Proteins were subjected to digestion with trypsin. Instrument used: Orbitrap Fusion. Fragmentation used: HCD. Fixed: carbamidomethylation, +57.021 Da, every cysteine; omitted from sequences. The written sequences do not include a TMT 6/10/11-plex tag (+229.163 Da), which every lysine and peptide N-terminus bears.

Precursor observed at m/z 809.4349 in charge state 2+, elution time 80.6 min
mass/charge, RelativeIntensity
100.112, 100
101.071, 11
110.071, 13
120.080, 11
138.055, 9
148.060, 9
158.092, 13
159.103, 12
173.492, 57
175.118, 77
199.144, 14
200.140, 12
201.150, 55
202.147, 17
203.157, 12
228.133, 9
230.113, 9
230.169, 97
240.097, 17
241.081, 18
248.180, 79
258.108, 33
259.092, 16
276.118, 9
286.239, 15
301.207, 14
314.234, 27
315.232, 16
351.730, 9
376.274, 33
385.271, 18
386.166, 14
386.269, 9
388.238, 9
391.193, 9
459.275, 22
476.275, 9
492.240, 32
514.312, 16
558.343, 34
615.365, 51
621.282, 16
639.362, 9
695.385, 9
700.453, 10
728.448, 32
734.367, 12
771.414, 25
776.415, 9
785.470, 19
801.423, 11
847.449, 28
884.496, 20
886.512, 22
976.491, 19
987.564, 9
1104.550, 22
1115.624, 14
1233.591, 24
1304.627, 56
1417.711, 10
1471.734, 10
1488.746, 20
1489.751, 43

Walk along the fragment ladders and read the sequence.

The precursor at m/z 809.4349, charge 2+, has a neutral mass of 1616.855 Da.

Series: b; read from: N-terminus; start: a proton (1.007):
b1 301.207: +300.200 = A with the terminal +229.16
b2 388.238: +87.031 = S
b3 459.275: +71.037 = A
b4 558.343: +99.068 = V
b5 615.365: +57.022 = G
b6 728.448: +113.083 = L/I
b7 785.470: +57.022 = G
b8 886.512: +101.042 = T
b9 987.564: +101.052 = T
b10 1115.624: +128.060 = Q
Beyond the last b ion, up to the whole peptide (MH+, less water): 484.23 = a gap, not read here

From these steps alone: ASAVGLGTTQ{484.23}. Leu and Ile weigh the same, so both are written L.

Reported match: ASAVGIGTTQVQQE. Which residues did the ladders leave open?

The gap of 484.23 is VQQE, calculated 484.228.
Peptide mass: 1616.857 Da (calculated).

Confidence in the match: 0.99
Matched peaks:
- 148.060: y1
- 276.118: y2
- 301.207: b1
- 388.238: b2
- 459.275: b3
- 558.343: b4
- 615.365: b5
- 728.448: b6
- 785.470: b7
- 886.512: b8
- 987.564: b9
- 1115.624: b10
- 258.108: y2-18
- 259.092: y2-17
- 386.166: y3-18
- 700.453: a6
- 228.133: int. AVG
- 101.071: imm Q
- 230.169: whole tag